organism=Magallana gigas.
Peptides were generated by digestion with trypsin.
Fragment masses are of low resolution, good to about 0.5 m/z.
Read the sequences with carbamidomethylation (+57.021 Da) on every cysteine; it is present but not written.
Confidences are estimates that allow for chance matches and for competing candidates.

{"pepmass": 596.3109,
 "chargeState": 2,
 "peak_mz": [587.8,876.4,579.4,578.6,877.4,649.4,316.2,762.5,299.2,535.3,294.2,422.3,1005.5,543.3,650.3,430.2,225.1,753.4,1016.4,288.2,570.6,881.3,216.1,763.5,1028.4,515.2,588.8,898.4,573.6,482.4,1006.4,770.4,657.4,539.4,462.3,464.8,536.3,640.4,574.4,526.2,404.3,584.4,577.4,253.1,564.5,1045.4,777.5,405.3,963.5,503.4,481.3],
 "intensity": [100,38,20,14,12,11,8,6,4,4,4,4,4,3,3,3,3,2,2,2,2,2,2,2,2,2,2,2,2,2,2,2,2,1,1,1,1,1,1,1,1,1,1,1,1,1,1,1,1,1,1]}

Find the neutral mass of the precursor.
Computed: 1190.607 Da. Method: (m/z − 1.00728) × 2.

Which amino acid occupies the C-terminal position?
Lysine (K).

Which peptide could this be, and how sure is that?
WENLNLQFK
How sure: firm, 99%

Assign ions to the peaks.
288.2 a2
294.2 y2
316.2 b2
422.3 y3
430.2 b3
515.2 a4
535.3 y4
536.3 y4 13C
543.3 b4
587.8 prec-H2O²⁺
649.4 y5
650.3 y5 13C
753.4 b6-NH3
762.5 y6
763.5 y6 13C
770.4 b6
876.4 y7
877.4 y7 13C
881.3 b7-NH3
1005.5 y8
1006.4 y8 13C
1028.4 b8-NH3

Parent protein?
Uncharacterized protein (CGI_10006577, K1RC37), residues 584 to 592 (other genes whose proteins hold it: 6).